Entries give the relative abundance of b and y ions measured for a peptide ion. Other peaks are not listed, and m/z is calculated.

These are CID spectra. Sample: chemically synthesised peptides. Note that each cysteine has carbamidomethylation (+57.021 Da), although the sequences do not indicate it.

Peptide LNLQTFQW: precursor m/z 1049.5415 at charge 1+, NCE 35
mz:333.156 ab:2 y2
mz:341.218 ab:1 b3
mz:469.277 ab:10 b4
mz:480.224 ab:2 y3
mz:570.325 ab:17 b5
mz:581.272 ab:17 y4
mz:709.330 ab:9 y5
mz:717.393 ab:70 b6
mz:822.414 ab:31 y6
mz:845.452 ab:100 b7
mz:936.457 ab:3 y7

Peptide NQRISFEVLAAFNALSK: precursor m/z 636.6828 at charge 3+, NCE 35
mz:234.145 ab:15 y2
mz:243.109 ab:4 b2
mz:340.192 ab:1 y6++
mz:347.229 ab:5 y3
mz:375.711 ab:1 y7++
mz:399.210 ab:2 b3
mz:411.229 ab:3 y8++
mz:418.266 ab:9 y4
mz:438.222 ab:5 b7++
mz:467.771 ab:9 y9++
mz:487.756 ab:33 b8++
mz:512.294 ab:4 b4
mz:517.306 ab:3 y10++
mz:532.309 ab:20 y5
mz:544.298 ab:63 b9++
mz:579.817 ab:56 b10++
mz:581.827 ab:3 y11++
mz:599.326 ab:5 b5
mz:615.336 ab:100 b11++
mz:679.377 ab:65 y6
mz:688.870 ab:10 b12++
mz:698.877 ab:2 y13++
mz:746.394 ab:15 b6
mz:750.414 ab:52 y7
mz:755.419 ab:2 y14++
mz:781.410 ab:21 b14++
mz:821.452 ab:49 y8
mz:833.470 ab:6 y15++
mz:837.952 ab:65 b15++
mz:875.437 ab:3 b7
mz:881.468 ab:22 b16++
mz:934.536 ab:9 y9
mz:974.505 ab:12 b8
mz:1033.604 ab:1 y10
mz:1087.589 ab:2 b9

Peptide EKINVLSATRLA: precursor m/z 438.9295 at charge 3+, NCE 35
mz:266.166 ab:3 y5++
mz:309.682 ab:29 y6++
mz:349.216 ab:68 b6++
mz:359.240 ab:5 y3
mz:366.224 ab:11 y7++
mz:371.229 ab:3 b3
mz:392.732 ab:21 b7++
mz:415.758 ab:3 y8++
mz:428.250 ab:18 b8++
mz:460.288 ab:24 y4
mz:478.774 ab:5 b9++
mz:531.325 ab:18 y5
mz:556.825 ab:11 b10++
mz:584.340 ab:18 b5
mz:593.369 ab:13 y11++
mz:613.367 ab:18 b11++
mz:618.357 ab:100 y6
mz:697.424 ab:8 b6

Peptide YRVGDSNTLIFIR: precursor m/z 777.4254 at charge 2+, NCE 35
mz:288.203 ab:2 y2
mz:320.172 ab:6 b2
mz:419.240 ab:2 b3
mz:435.271 ab:7 y3
mz:476.262 ab:2 b4
mz:503.751 ab:2 b9++
mz:548.355 ab:5 y4
mz:560.293 ab:2 b10++
mz:568.309 ab:2 y10++
mz:591.289 ab:89 b5
mz:633.828 ab:2 b11++
mz:661.440 ab:4 y5
mz:678.321 ab:3 b6
mz:690.370 ab:1 b12++
mz:695.894 ab:3 y12++
mz:762.487 ab:8 y6
mz:792.363 ab:2 b7
mz:876.530 ab:4 y7
mz:893.411 ab:2 b8
mz:963.562 ab:100 y8
mz:1006.495 ab:6 b9
mz:1078.589 ab:3 y9
mz:1119.579 ab:12 b10
mz:1135.611 ab:10 y10
mz:1234.679 ab:17 y11
mz:1266.648 ab:7 b11
mz:1379.732 ab:11 b12

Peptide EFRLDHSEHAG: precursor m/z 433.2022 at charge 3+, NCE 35
mz:147.076 ab:27 y2
mz:284.135 ab:8 y3
mz:319.138 ab:54 y6++
mz:376.652 ab:100 y7++
mz:399.698 ab:42 b6++
mz:413.178 ab:15 y4
mz:500.210 ab:50 y5
mz:507.736 ab:4 b8++
mz:511.244 ab:15 y9++
mz:546.303 ab:4 b4
mz:576.265 ab:96 b9++
mz:584.778 ab:4 y10++
mz:637.269 ab:8 y6
mz:661.330 ab:23 b5
mz:752.296 ab:8 y7
mz:1014.464 ab:4 b8